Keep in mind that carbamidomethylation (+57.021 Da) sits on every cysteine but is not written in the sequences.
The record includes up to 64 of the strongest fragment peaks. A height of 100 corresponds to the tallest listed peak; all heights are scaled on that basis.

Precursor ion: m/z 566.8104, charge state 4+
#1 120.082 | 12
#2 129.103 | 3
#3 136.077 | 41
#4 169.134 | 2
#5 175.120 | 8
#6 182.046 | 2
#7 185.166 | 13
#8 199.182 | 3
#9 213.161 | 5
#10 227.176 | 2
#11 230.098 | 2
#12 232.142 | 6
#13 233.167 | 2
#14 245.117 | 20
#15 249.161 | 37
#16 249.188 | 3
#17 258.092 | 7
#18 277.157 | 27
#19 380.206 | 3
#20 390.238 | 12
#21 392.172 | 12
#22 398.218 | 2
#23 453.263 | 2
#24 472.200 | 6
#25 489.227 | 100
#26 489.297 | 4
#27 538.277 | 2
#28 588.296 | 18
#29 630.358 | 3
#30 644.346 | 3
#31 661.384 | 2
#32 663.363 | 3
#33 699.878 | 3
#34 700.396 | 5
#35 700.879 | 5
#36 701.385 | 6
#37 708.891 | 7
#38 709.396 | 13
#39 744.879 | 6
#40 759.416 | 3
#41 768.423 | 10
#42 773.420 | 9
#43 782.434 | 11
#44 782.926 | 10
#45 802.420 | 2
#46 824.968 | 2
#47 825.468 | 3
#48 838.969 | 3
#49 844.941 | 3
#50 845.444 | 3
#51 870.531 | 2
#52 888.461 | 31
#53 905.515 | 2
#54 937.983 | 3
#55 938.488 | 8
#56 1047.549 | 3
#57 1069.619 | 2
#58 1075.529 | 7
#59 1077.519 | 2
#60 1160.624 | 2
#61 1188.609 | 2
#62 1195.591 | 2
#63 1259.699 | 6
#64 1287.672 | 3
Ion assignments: 120.08 -> Imm-F, 136.08 -> Imm-Y, 175.12 -> y(1), 185.17 -> int(LV-CO), 199.18 -> int(LL-CO), 213.16 -> int(LV), 227.18 -> int(LL), 230.10 -> int(PC-CO), 232.14 -> y(2), 245.12 -> y(4)^2, 249.16 -> a(2), 258.09 -> int(PC), 277.16 -> b(2), 390.24 -> b(3), 392.17 -> y(3), 472.20 -> y(4)-NH3, 489.23 -> y(4), 588.30 -> y(5), 699.88 -> b(12)-H2O^2, 701.39 -> y(6), 708.89 -> b(12)^2, 709.40 -> b(12)^2 isotope, 744.88 -> y(12)^2, 773.42 -> b(13)-H2O^2, 782.43 -> b(13)^2, 838.97 -> b(14)^2, 844.94 -> y(14)^2, 845.44 -> y(14)^2 isotope, 888.46 -> y(15)^2, 937.98 -> y(16)^2, 1069.62 -> b(9), 1195.59 -> y(10)
Match: YLLVSSLHRPYSFIVPCGR - 99%
Chemical formula: C105H162N28O26S; Calculated mass: 2263.1936 Da; Precursor error: +8.3 ppm; Share of listed intensity explained: 79%; Bond coverage: 13 of 18; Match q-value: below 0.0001; Measured neutral mass: 2263.212 Da

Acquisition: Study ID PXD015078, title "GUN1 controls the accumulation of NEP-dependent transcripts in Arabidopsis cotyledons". Species sampled: Arabidopsis thaliana. Sample conditions: strain: Col-0; genotype: wild type; material: seedlings (cotyledons); treatment: lincomycin; time: 6 days after sowing; extract: soluble protein fraction. Digestion enzyme: trypsin. Tandem mass spectra were obtained on Q Exactive.